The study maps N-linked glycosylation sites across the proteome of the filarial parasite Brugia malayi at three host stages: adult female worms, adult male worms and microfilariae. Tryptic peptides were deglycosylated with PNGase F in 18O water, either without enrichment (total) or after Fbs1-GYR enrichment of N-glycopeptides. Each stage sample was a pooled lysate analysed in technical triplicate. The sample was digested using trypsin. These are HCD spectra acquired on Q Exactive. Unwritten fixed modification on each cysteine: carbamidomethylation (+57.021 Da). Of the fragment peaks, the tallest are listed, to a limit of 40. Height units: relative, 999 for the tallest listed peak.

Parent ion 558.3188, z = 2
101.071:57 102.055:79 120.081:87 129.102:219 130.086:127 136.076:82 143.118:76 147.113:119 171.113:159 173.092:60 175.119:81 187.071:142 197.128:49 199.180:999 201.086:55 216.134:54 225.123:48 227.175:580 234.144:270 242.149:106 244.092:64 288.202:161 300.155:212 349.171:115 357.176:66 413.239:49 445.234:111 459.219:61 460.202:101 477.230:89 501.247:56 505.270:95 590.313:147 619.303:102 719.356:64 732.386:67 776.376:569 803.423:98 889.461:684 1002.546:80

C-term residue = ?
K, that is, lysine.

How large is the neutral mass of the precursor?
That works out to 1114.623 Da: (m/z − 1.00728) × 2.

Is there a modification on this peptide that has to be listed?
No, none.

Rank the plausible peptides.
1) ILIGELQDSK [99%]

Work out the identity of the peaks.
mz,ion
101.07,immonium Q
102.06,immonium E
129.10,y(1)-H2O+
130.09,y(1)-NH3+
143.12,int. IG-CO
147.11,y(1)+
171.11,int. IG
187.07,int. GE
199.18,a(2)+
216.13,y(2)-H2O+
227.18,b(2)+
234.14,y(2)+
242.15,int. LQ
244.09,int. QD
300.16,int. IGE
349.17,y(3)+
357.18,int. LQD
413.24,int. LIGE
445.23,y(8)++
459.22,y(4)-H2O+
460.20,y(4)-NH3+
477.23,y(4)+
590.31,y(5)+
719.36,y(6)+
776.38,y(7)+
889.46,y(8)+
1002.55,y(9)+